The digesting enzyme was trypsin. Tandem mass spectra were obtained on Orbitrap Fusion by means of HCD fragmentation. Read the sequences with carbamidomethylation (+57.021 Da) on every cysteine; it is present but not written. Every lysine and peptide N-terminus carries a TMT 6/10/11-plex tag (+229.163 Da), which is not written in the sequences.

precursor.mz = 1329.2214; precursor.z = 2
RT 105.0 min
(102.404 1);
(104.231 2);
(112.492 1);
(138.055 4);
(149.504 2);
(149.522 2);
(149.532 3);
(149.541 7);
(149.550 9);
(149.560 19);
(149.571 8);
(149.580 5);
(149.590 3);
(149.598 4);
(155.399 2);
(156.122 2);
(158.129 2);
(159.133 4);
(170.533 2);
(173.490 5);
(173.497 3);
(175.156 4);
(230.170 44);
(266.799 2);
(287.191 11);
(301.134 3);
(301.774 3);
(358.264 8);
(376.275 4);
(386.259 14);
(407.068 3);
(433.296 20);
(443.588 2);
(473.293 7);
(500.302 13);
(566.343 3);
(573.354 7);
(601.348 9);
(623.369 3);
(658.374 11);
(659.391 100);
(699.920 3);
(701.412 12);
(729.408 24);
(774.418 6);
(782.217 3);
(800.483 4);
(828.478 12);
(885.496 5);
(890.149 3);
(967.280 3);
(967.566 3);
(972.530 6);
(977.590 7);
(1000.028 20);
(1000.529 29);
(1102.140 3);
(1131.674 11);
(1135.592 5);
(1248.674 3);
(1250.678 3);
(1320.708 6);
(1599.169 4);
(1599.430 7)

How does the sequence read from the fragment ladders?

The precursor m/z of 1329.2214 at charge 2+ translates to a neutral mass of 2656.428 Da.

y series | from C-terminus | start H2O + H+ (19.018):
y1 376.275: +357.257 = K(+229.16)
y2 433.296: +57.021 = G
y4 659.391: +226.095 = tentatively E + P, order unknown
y5 774.418: +115.027 = D
y6 1131.674: +357.256 = K(+229.16)
From the final y ion to the full peptide (MH+): 1525.76 = a stretch that the mass alone does not identify

Stepping through the b ions from the N-terminus, beginning from a proton (1.007):
b1 287.191: +286.184 = G with the terminal +229.16
b2 386.259: +99.068 = V
b3 500.302: +114.043 = N
b4 601.348: +101.046 = T
b5 658.374: +57.026 = G
b6 729.408: +71.034 = A
b7 828.478: +99.070 = V
b8 885.496: +57.018 = G
b9 972.530: +87.034 = S
b10 1135.592: +163.062 = Y
b11 1248.674: +113.082 = L/I

The complement of y 1131.674 lies 278.09 from b 1248.674: tentatively D + Y, or F + M, or M + M(+15.99), order unknown

From these steps alone: GVNTGAVGSYL[278.09]KD[226.095]GK. L = Leu or Ile.

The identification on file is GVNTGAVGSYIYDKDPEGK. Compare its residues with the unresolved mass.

278.09 Da is YD, whose residues add up to 278.090.
226.095 Da is PE, whose residues add up to 226.095.
The peptide's calculated mass is 2656.432 Da.

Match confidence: 99%
Labelled peaks: 376.275 y1, 433.296 y2, 659.391 y4, 774.418 y5, 1131.674 y6, 1000.529 y14++, 287.191 b1, 386.259 b2, 500.302 b3, 601.348 b4, 658.374 b5, 729.408 b6, 828.478 b7, 885.496 b8, 972.530 b9, 1135.592 b10, 1248.674 b11, 1000.028 b15++, 358.264 a2, 573.354 a4, 701.412 a6, 800.483 a7, 1320.708 precursor-NH3++, 473.293 int(DK), 230.170 whole tag